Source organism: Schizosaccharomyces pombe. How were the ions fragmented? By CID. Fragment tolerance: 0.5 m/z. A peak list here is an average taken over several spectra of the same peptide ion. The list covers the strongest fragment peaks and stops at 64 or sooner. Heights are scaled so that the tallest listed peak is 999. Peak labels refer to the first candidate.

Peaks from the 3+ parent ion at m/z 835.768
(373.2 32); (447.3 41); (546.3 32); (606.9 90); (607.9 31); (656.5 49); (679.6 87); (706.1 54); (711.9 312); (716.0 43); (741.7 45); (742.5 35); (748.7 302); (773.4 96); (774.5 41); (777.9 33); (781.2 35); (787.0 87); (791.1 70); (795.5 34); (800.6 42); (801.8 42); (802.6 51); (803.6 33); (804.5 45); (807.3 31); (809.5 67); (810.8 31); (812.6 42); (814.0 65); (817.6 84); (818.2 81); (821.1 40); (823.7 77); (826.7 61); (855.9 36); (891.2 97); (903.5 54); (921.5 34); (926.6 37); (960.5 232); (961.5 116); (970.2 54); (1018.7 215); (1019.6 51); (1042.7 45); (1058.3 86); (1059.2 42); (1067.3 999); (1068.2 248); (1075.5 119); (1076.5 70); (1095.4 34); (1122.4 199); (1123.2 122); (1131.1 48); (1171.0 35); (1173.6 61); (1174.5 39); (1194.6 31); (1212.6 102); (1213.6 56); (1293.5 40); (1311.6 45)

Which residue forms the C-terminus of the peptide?
Arginine (R)

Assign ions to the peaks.
447.3: y4 | 546.3: y5 +V | 903.5: y8 +PFL | 960.5: y9 +G | 1075.5: y10 +D | 1212.6: y11 +H | 606.9: y11++ | 1311.6: y12 +V | 656.5: y12++ | 791.1: y15++ +VAV | 891.2: y17++ +AE | 926.6: y18++ +A | 970.2: y19++ +S | 1018.7: y20++ +P | 679.6: y20+++ | 1067.3: y21++ +P | 711.9: y21+++ | 1131.1: y22++ +Q | 787.0: y23+++ +P | 373.2: b3 +FPQ | 1095.4: b11 | 716.0: b14++ +VVH | 773.4: b15++ +D | 1122.4: y22-H2O++ or y22-NH3++ | 961.5: y9 isotope | 1076.5: y10 isotope | 1213.6: y11 isotope

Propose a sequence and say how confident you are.
FPQPPSAAEVAVVHDGPFLVASNR (prob. 99%)

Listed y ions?
y4, y5, y8, y9, y10, y11, y12, y15, y17, y18, y19, y20, y21, y22 and y23.

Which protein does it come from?
Uncharacterized protein C18E5.01 (SPBC18E5.01, O59681), residues 225 to 248.

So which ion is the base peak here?
Identity of m/z 1067.3: y21++ - the last 21 residues (PPSAAEVAVVHDGPFLVASNR), charge 2+.